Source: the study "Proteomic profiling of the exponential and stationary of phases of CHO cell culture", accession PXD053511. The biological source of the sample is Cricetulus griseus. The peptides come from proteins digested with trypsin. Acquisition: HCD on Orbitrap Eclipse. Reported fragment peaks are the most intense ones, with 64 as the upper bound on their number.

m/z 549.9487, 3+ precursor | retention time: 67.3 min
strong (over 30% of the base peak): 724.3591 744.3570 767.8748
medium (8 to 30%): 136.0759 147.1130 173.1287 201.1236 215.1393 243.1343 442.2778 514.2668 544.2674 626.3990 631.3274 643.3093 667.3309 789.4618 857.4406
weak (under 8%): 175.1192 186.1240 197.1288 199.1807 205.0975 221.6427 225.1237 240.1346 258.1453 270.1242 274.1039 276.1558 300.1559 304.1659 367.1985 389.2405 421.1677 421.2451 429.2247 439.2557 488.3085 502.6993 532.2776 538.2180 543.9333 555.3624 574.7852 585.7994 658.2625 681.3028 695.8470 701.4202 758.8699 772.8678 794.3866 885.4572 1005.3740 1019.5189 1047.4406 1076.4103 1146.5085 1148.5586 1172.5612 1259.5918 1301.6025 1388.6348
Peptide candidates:
* ISGELEEMRDVLEK 0.99
Modified residues: none
Precursor mass error: +3.5 ppm
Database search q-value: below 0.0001
Taxon: Cricetulus griseus
Precursor neutral mass: 1646.824 Da
Ion assignments: 147.1130 y1; 173.1287 a2; 201.1236 b2; 240.1346 b3-H2O; 258.1453 b3; 274.1039 internal-SGE; 276.1558 y2; 300.1559 internal-GEL; 389.2405 y3; 488.3085 y4; 544.2674 precursor-NH3^3+; 574.7852 y9^2+; 631.3274 y10^2+; 695.8470 y11^2+; 724.3591 y12^2+; 758.8699 y13-H2O^2+; 767.8748 y13^2+; 1019.5189 y8; 1148.5586 y9; 1259.5918 b11
Likely also present: ELLTEFGYK, charge 2, m/z 550.29; its peaks: 243.1343 b2; 367.1985 y3; 514.2668 y4; 643.3093 y5; 744.3570 y6; 857.4406 y7